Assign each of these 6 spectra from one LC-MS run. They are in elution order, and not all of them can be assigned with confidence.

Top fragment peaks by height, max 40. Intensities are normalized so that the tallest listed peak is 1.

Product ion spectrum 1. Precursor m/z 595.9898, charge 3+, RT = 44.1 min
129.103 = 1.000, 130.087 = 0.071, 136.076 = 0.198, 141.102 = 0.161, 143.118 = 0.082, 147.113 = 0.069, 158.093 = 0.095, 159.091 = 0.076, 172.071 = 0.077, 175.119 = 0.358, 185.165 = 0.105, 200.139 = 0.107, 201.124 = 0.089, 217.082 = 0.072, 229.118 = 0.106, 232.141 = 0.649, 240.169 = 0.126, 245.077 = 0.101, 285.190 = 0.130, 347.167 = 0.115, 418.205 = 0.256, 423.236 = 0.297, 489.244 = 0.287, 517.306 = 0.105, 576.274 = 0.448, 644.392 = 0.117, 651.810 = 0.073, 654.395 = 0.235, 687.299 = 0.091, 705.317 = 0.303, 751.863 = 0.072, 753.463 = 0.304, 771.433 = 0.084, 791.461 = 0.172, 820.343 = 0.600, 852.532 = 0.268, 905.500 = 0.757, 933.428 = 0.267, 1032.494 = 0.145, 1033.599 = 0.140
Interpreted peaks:
* 175.12 = y(1)
* 232.14 = y(2)
* 347.17 = y(3)
* 418.21 = y(4)
* 489.24 = y(5)
* 576.27 = y(6)
* 705.32 = y(7)
* 820.34 = y(8)
* 933.43 = y(9)
* 1032.49 = y(10)
* 654.40 = b(7)
* 753.46 = b(8)
* 852.53 = b(9)
* 158.09 = y(1)-NH3
* 201.12 = internal ID-CO
* 217.08 = internal ES
* 229.12 = internal ID
* 245.08 = internal DE
Suggested sequence: GKGLLNAVVIDESAAN(+0.98)GR via the M+1 peak (fair, 70%)
Measured neutral mass: 1784.948 Da (M+1 peak)

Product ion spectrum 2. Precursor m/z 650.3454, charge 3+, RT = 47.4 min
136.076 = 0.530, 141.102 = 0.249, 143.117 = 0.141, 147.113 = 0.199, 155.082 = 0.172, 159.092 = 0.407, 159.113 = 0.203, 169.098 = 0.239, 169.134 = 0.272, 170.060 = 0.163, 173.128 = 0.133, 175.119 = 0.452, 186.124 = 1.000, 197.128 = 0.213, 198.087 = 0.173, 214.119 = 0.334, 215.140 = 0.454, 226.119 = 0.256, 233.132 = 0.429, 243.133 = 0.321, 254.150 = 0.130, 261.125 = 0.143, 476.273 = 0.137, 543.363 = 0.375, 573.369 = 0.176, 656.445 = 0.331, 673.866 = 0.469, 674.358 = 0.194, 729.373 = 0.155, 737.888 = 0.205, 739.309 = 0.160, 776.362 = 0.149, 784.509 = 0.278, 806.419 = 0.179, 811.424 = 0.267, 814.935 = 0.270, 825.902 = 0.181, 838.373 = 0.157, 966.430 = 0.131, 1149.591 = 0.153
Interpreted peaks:
* 175.12 = y(1)
* 543.36 = y(5)
* 656.45 = y(6)
* 784.51 = y(7)
* 739.31 = b(6)
* 838.37 = b(7)
* 966.43 = b(8)
Suggested sequence: (+57.02)-DDVHQSVQAQQLALALR (speculative, 15%) or DDVH(+57.02)QSVQAQQLALALR (speculative, 10%)
Measured neutral mass: 1948.014 Da

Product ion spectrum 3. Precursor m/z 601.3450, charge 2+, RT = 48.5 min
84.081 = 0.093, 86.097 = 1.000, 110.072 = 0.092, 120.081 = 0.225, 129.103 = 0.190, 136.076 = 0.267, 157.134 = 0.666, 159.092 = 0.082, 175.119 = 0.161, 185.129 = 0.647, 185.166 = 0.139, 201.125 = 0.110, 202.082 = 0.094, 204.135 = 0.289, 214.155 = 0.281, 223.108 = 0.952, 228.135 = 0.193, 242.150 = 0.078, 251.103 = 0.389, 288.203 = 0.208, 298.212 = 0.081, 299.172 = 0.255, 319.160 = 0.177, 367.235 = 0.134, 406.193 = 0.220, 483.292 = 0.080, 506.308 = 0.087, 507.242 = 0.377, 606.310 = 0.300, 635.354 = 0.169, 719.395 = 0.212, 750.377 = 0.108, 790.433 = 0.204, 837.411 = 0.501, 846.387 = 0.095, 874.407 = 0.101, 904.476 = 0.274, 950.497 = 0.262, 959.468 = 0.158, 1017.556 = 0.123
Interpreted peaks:
* 204.14 = y(2)
* 319.16 = y(3)
* 406.19 = y(4)
* 507.24 = y(5)
* 606.31 = y(6)
* 719.40 = y(7)
* 790.43 = y(8)
* 904.48 = y(9)
* 1017.56 = y(10)
* 185.13 = b(2)
* 298.21 = b(3)
* 483.29 = b(5)
* 129.10 = y(1)-H2O
* 157.13 = a(2)
* 201.13 = internal VT
* 228.14 = internal LN
* 299.17 = internal LNA
* 84.08 = immonium K-NH3
* 86.10 = immonium L/I
Suggested sequence: ALLNALVTSN(+0.98)GK (firm, 99%)
Formula: C52H92N14O18 | Theoretical neutral mass: 1200.6714 Da | Protein match: dihydroorotase (BJF96_g4470, A0A2J8CJX2) | Position in protein: 227-238 | Measured neutral mass: 1200.675 Da | Order not fixed by the main ion series: A1-L2, G11-K12

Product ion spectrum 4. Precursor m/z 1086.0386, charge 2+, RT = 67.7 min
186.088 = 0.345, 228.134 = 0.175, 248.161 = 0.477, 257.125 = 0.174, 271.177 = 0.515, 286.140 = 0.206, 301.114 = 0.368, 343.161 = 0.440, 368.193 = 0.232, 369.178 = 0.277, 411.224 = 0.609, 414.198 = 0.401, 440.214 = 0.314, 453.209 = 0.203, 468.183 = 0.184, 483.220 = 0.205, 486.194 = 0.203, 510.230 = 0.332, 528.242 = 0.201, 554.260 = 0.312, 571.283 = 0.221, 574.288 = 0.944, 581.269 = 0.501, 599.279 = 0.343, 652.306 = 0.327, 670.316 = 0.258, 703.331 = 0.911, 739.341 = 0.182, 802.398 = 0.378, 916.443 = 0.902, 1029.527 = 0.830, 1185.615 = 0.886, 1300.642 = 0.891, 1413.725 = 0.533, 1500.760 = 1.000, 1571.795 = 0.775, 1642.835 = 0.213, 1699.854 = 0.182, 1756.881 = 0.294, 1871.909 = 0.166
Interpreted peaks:
* 248.16 = y(2)
* 411.22 = y(3)
* 574.29 = y(4)
* 703.33 = y(5)
* 802.40 = y(6)
* 916.44 = y(7)
* 1029.53 = y(8)
* 1185.62 = y(10)
* 1300.64 = y(11)
* 1413.73 = y(12)
* 1500.76 = y(13)
* 1571.80 = y(14)
* 1642.84 = y(15)
* 1699.85 = y(16)
* 1756.88 = y(17)
* 1871.91 = y(18)
* 186.09 = b(3)
* 414.20 = b(5)
* 528.24 = b(7)
* 599.28 = b(8)
* 670.32 = b(9)
* 453.21 = b(6)-H2O
* 510.23 = b(7)-H2O
* 581.27 = b(8)-H2O
* 652.31 = b(9)-H2O
* 739.34 = b(10)-H2O
* 571.28 = a(8)
* 228.13 = internal IN
* 257.13 = internal GGAA
* 286.14 = internal GLD
* 301.11 = internal DGGA
* 343.16 = internal NVE
Suggested sequence: AGGLDGGAASLDGVINVEYYTK via the M+1 peak (firm, 99%)
Formula: C95H148N24O34 | Theoretical neutral mass: 2169.0590 Da | Measured neutral mass: 2170.063 Da (M+1 peak) | Order not fixed by the main ion series: A1-G3, G13-V14, T21-K22

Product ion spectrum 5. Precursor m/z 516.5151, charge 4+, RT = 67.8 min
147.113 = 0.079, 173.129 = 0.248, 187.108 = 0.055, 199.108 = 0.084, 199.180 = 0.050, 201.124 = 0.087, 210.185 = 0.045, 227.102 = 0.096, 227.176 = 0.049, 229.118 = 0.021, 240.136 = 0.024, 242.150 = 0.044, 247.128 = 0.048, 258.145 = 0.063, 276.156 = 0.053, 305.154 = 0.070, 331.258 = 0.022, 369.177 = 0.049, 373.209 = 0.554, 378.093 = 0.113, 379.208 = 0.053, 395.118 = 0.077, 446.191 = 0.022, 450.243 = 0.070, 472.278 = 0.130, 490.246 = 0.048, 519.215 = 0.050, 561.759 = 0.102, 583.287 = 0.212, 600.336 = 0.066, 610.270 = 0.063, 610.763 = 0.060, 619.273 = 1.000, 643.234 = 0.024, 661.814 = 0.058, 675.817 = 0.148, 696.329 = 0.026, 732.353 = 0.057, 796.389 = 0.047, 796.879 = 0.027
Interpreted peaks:
* 147.11 = y(1)
* 276.16 = y(2)
* 187.11 = y(3)²⁺
* 472.28 = y(4)
* 600.34 = y(5)
* 490.25 = y(8)²⁺
* 201.12 = b(2)
* 373.21 = b(4)
* 258.15 = y(2)-H2O
* 173.13 = a(2)
Suggested sequence: SIATGQVVNVDDILQVPEK with a calcium ion in place of two protons (+37.947 Da) (unlocalised) (tentative, 40%)
Measured neutral mass: 2062.031 Da

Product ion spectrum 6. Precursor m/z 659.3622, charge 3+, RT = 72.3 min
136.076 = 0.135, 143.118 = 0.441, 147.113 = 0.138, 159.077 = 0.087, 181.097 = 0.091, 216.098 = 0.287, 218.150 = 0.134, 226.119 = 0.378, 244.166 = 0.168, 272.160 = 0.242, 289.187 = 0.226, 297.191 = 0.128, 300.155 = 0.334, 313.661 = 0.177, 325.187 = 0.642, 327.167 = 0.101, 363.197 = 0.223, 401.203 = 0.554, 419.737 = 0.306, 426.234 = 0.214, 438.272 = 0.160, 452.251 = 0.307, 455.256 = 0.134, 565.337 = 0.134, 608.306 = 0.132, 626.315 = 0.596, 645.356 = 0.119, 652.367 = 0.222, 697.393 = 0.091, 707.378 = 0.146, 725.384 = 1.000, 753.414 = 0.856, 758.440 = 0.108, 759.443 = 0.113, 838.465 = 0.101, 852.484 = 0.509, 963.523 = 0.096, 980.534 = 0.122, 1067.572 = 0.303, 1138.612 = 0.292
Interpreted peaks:
* 147.11 = y(1)
* 218.15 = y(2)
* 289.19 = y(3)
* 452.25 = y(4)
* 565.34 = y(5)
* 652.37 = y(6)
* 753.41 = y(7)
* 852.48 = y(8)
* 980.53 = y(9)
* 1067.57 = y(10)
* 1138.61 = y(11)
* 300.16 = b(2)
* 401.20 = b(3)
* 626.32 = b(5)
* 725.38 = b(6)
* 838.47 = b(7)
* 963.52 = y(9)-NH3
* 608.31 = b(5)-H2O
* 707.38 = b(6)-H2O
* 143.12 = a(1)
* 272.16 = a(2)
* 159.08 = internal AS
* 216.10 = internal SQ
* 226.12 = internal PQ
* 325.19 = internal PQV
* 327.17 = internal TPQ
* 426.23 = internal TPQV
* 438.27 = internal PQVI
* 136.08 = immonium Y
Suggested sequence: (+57.02)-IETPQVIASQVTSLYAAK (fair, 70%)
Measured neutral mass: 1975.065 Da

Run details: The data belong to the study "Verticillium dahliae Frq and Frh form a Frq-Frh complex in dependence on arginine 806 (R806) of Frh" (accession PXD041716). Sample: Verticillium dahliae JR2. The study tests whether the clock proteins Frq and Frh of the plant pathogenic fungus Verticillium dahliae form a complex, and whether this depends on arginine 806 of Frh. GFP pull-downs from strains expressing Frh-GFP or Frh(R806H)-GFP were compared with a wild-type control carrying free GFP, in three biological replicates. Sample conditions: strain: JR2; material: mycelium; medium: simulated xylem medium (liquid); time: 2 days. Digested with trypsin. MS2 spectra: HCD, acquired on Q Exactive HF.